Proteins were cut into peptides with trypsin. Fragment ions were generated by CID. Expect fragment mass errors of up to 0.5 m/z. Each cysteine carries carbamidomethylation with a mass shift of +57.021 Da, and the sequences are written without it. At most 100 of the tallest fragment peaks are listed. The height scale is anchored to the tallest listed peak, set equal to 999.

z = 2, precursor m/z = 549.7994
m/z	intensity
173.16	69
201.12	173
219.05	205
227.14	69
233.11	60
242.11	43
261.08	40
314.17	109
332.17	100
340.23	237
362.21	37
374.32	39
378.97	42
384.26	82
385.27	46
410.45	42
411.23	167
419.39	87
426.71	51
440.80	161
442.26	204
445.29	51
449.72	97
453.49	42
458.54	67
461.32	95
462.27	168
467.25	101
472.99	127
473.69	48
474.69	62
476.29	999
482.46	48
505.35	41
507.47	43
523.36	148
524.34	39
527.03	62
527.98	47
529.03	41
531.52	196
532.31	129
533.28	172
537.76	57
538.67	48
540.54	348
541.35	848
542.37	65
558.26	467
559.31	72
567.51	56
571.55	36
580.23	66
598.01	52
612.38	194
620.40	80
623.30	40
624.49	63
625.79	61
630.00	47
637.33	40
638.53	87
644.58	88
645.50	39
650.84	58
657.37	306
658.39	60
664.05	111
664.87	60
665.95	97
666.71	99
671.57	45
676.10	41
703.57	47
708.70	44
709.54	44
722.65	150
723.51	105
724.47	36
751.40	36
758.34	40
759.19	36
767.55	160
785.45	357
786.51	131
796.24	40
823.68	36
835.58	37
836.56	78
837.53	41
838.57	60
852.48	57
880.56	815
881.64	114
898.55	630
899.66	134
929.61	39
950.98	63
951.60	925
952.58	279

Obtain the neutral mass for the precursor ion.
1097.584 Da [(m/z − 1.00728) × 2].

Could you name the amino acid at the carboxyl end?
It is glutamate (E).

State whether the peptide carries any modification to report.
None to report.

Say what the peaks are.
b9^2 476.29
b9 951.60
b8 880.56
y8 898.55
y5 558.26
y7 785.45
prec-H2O^2 540.54
y6 657.37
b9 isotope 952.58
y2 219.05
b4 442.26
b2 201.12
b8^2 or y8-H2O^2 440.80
b7 767.55
b5-H2O 523.36
y8 isotope 899.66
y7 isotope 786.51
b8 isotope 881.64
b3 314.17
y3 332.17
y8^2 449.72
y4 461.32
b6 638.53
b7^2 or y7-H2O^2 384.26
b6-H2O 620.40
y5 isotope 559.31
a2 173.16
y6 isotope 658.39

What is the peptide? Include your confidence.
{"AEIKVPELAE": "90%"}

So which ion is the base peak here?
The ion b9^2 gives the peak at m/z 476.29; it corresponds to the first 9 residues (AEIKVPELA), charge 2+.

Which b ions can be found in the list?
b2, b3, b4, b6, b7, b8 and b9.